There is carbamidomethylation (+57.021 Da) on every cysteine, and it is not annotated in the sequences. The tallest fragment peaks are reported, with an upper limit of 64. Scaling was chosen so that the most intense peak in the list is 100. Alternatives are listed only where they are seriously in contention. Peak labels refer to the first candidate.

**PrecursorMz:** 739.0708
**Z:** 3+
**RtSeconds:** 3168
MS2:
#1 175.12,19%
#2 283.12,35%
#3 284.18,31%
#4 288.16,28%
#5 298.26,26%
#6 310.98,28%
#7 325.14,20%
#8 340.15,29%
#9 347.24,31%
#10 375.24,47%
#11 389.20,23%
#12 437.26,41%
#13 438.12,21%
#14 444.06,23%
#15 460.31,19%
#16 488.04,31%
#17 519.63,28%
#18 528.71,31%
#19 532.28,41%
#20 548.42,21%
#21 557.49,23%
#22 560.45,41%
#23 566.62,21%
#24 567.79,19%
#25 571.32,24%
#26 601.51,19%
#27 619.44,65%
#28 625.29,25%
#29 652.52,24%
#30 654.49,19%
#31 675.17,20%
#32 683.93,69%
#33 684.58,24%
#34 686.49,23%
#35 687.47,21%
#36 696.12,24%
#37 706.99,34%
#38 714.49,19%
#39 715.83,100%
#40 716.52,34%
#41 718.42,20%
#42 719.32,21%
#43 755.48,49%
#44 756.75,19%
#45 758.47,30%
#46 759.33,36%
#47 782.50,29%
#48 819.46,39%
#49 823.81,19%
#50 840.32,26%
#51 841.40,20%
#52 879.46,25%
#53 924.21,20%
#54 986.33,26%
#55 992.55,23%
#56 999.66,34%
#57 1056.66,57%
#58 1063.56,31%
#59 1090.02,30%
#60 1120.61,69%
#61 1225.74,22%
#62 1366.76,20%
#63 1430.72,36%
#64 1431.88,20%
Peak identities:
175.12  y1
288.16  y2
347.24  a4
375.24  b4
460.31  a5
532.28  y9++
548.42  y4 or b12++
571.32  b6-H2O
601.51  y11-H2O++
619.44  y5
625.29  b14++
686.49  b7
715.83  y14++
718.42  y6
819.46  y7
1063.56  y9
1120.61  y10
1430.72  y14
1431.88  y14 iso1
Peptide call: VAGFITPVPGGVGPM(ox)TVAM(ox)LLR (0.99)
Modified residues: oxidation on M15 and oxidation on M19 | Calculated monoisotopic mass: 2214.1905 Da | Error: +0.0 ppm | Bonds covered: 11 of 21 | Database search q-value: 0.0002

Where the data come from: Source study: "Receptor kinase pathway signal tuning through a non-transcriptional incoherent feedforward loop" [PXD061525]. Sample species: Arabidopsis thaliana. Sample details: treatment: CLE45 peptide; material: roots; dose: 20 nM; time: 3 h treatment; extract: anti-GFP immunoprecipitate, gel lane 15-250 kDa. Proteolysis: trypsin. Spectra were acquired on Orbitrap Fusion. MS2 resolution: low (0.5 m/z tolerance).